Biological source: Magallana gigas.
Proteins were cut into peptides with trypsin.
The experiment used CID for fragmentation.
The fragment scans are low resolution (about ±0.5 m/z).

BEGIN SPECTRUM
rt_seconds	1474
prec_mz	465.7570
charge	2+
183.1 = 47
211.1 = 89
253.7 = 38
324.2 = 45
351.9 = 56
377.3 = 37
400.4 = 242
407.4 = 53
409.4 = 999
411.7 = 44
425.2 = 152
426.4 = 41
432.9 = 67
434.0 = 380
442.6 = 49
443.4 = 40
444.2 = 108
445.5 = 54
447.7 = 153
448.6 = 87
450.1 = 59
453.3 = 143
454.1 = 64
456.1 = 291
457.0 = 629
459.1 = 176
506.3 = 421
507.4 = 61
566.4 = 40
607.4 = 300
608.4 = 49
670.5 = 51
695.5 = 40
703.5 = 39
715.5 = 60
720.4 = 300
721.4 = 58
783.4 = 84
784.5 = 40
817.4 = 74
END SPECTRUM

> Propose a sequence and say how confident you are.
IPLTPSM[+15.9949]R (98%)

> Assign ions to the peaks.
y4 = 506.3, y4²⁺ = 253.7, y5 = 607.4, y6 = 720.4, y7 = 817.4, b2 = 211.1, b3 = 324.2, b4 = 425.2, y6-NH3 = 703.5, y7-H2O²⁺ = 400.4, b4-H2O = 407.4, a2 = 183.1, y7²⁺ or y3 = 409.4, precursor-H2O²⁺ = 457.0, b4 M+1 = 426.4, y4 M+1 = 507.4, y5 M+1 = 608.4, y6 M+1 = 721.4